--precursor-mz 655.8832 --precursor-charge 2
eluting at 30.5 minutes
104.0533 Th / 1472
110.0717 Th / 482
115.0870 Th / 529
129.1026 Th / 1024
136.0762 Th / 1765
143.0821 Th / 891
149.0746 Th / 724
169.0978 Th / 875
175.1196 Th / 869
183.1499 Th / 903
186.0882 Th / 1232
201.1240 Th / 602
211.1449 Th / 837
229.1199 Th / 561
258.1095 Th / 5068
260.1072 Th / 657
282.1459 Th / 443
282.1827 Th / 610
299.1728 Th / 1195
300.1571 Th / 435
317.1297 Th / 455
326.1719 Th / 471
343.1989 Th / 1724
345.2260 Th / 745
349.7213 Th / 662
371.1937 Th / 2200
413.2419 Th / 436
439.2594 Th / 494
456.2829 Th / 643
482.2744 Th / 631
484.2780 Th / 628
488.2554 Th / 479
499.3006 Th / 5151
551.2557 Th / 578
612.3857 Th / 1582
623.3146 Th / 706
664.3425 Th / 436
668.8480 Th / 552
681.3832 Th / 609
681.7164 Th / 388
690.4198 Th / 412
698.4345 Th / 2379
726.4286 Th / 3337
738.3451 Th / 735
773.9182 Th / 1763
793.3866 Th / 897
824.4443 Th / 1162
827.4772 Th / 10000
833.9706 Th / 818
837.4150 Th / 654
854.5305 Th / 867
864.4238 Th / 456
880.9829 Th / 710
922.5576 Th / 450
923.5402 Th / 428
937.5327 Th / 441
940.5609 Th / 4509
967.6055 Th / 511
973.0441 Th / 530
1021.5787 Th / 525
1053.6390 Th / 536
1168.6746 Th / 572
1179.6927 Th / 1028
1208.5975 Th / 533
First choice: AADLLTNLPAGVR
Confidence: very likely, 90%
Monoisotopic mass: 1309.7354 Da
Precursor mass error: +12.5 ppm
Taxon: Nitratidesulfovibrio vulgaris
Neutral mass: 1309.752 Da
What each peak is:
* 115.0870 = a2
* 143.0821 = b2
* 169.0978 = int(PA)
* 175.1196 = y1
* 183.1499 = int(LP-CO)
* 201.1240 = int(DL-CO)
* 211.1449 = int(LP)
* 229.1199 = int(DL)
* 258.1095 = b3
* 282.1827 = int(LPA)
* 300.1571 = int(ADL)
* 343.1989 = a4
* 371.1937 = b4
* 413.2419 = int(ADLL)
* 456.2829 = a5
* 482.2744 = y5-NH3
* 484.2780 = b5
* 499.3006 = y5
* 612.3857 = y6
* 726.4286 = y7
* 827.4772 = y8
* 922.5576 = y9-H2O
* 923.5402 = y9-NH3
* 940.5609 = y9
* 1053.6390 = y10
* 1168.6746 = y11
Apparently also in the isolation window: QGIPLYNPDIGVPLGQRK [z=3] - b2 186.0882, b3 299.1728, y6 698.4345, y9 967.6055, y11 1179.6927

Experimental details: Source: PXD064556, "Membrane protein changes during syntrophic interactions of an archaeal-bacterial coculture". Species in the dataset: Nitratidesulfovibrio vulgaris str. Hildenborough and Methanococcus maripaludis S2. The sample: material: whole cells; medium: CCMA medium, anaerobic, 37 °C; time: stationary phase. Cleaved with trypsin. MS2 spectra: HCD, acquired on Orbitrap Exploris 480.